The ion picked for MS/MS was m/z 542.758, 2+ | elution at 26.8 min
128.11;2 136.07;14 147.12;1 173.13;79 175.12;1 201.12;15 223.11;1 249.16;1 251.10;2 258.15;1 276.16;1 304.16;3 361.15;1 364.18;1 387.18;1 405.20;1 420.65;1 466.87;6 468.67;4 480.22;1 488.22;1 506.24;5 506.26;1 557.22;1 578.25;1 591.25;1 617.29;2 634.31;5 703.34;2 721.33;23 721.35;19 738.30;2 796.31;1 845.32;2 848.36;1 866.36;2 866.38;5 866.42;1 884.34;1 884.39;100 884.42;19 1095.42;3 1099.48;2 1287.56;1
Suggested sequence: SIYSQTEEK - 99%
PTMs: none | Calculated monoisotopic mass: 1083.5084 Da | Matched intensity: 75% | Bond coverage: 6 of 8 | Measured neutral mass: 1083.501 Da
Annotation:
* 884.39 = y7
* 173.13 = a2
* 721.33 = y6
* 201.12 = b2
* 136.07 = imm. Y
* 634.31 = y5
* 866.38 = y7-H2O
* 506.24 = y4
* 703.34 = y6-H2O
* 251.10 = YS internal
* 617.29 = y5-NH3
* 405.20 = y3
* 387.18 = y3-H2O
* 223.11 = YS-CO internal
* 276.16 = y2
* 364.18 = b3

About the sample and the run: The study's record names Pan troglodytes and Pongo pygmaeus. The sample: material: seminal plasma. Protease used: trypsin. Instrument for these spectra: Orbitrap Fusion.